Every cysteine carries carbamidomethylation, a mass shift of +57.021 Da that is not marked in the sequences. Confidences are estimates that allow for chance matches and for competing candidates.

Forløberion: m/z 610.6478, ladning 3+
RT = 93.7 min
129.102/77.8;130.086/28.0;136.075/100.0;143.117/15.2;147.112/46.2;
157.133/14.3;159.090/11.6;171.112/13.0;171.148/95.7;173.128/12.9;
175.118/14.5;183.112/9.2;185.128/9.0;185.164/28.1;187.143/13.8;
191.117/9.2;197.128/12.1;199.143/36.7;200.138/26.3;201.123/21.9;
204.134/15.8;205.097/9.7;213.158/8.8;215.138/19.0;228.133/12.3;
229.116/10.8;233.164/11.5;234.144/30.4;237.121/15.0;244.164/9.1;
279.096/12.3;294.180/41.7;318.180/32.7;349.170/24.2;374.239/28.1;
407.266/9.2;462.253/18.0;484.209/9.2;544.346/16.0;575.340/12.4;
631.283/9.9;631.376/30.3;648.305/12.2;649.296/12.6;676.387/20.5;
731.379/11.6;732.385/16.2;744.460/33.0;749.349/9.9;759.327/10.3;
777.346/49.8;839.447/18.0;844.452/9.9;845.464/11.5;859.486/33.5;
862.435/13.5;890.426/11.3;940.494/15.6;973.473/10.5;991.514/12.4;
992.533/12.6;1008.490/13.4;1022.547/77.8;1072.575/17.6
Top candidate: ESREFQITYTLLDSK
Reliability: almost certain, 99%
Close rivals: -
Theoretical neutral mass: 1828.9207 Da | Mass error: +0.5 ppm | Matched intensity: 38% | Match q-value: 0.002
Explained peaks:
y1: 147.11
y2: 234.14
y3: 349.17
y4: 462.25
y5: 575.34
y6: 676.39
y7: 839.45
y8: 940.49
b5: 649.30
b6: 777.35
b7: 890.43
y1-H2O: 129.10
y1-NH3: 130.09
b4-H2O: 484.21
b5-H2O: 631.28
b6-H2O: 759.33
b8-H2O: 973.47
b12-H2O++: 732.39
a6: 749.35
a7: 862.44
imm Y: 136.08

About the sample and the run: The digesting enzyme was trypsin. Note that the data were acquired on Q Exactive Plus with HCD fragmentation.